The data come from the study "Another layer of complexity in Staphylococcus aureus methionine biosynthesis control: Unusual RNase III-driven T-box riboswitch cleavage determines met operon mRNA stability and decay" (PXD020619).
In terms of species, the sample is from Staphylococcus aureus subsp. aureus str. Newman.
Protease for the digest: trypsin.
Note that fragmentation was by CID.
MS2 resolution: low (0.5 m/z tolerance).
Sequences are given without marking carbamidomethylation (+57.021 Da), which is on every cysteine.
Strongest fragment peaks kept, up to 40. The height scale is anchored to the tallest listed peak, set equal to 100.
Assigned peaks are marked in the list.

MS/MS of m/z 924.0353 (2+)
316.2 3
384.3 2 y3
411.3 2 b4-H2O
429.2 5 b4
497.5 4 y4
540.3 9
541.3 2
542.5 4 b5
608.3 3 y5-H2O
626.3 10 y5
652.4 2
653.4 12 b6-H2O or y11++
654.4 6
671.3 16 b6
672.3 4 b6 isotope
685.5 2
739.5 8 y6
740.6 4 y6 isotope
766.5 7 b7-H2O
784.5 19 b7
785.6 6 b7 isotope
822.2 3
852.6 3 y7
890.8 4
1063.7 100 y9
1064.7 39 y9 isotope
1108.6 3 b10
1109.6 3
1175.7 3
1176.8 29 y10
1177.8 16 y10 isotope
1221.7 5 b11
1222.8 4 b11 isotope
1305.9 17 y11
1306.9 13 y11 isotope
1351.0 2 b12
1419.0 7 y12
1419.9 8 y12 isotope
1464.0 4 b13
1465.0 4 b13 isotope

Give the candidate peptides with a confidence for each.
1. ISEVLELPNLIEIQTK(+8): 99%

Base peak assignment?
What appears at m/z 1063.7 is y9, namely the last 9 residues (PNLIEIQTK), charge 1+.

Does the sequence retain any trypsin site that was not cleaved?
No missed sites.

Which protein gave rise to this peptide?
DNA-directed RNA polymerase subunit beta (rpoB, A6QEJ4), residues 20 to 35.